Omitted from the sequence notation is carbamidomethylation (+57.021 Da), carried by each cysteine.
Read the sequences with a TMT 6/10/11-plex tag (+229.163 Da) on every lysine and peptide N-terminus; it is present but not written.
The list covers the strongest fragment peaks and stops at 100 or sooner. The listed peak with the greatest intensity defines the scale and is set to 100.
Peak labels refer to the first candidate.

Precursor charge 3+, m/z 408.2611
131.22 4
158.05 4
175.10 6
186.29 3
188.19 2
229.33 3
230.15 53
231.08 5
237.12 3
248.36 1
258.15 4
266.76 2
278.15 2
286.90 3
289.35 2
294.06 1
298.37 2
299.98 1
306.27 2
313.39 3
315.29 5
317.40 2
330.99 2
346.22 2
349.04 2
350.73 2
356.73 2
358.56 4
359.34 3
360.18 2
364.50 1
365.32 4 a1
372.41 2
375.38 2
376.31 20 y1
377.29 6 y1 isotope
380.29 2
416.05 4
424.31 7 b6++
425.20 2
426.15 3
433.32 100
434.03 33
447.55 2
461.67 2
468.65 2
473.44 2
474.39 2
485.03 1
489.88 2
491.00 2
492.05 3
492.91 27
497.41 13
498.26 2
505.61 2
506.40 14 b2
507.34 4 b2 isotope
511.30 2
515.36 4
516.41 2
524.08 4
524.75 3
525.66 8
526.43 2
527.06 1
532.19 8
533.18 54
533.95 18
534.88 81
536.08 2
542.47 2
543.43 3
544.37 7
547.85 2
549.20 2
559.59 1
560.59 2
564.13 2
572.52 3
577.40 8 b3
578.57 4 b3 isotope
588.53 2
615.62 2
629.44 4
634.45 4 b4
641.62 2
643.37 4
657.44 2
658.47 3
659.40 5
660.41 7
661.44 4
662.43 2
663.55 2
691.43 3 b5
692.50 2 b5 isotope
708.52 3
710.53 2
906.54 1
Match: YLAGGRK (90%)
Mods: only the fixed ones; Formula: C50[13C]8H97N13[15N]2O13; Theoretical neutral mass: 1221.7599 Da; Explained intensity: 11%; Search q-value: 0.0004; Neutral mass: 1221.761 Da; Order not fixed by the main ion series: Y1-L2

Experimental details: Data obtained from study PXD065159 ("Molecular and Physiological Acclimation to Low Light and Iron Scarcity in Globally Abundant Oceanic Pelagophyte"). Source species: Pelagomonas calceolata. Conditions of this sample: strain: CCMP1756; material: cells; medium: Aquil synthetic seawater; mixed conditions: iron replete, deplete and resupply at high and low light, day and night, plus pooled reference; fraction: 9. The sample was digested using trypsin. The peptide ions were fragmented by CID; the mass spectrometer was LTQ Orbitrap Velos. Fragments were measured at unit resolution, so match them within 0.5 m/z.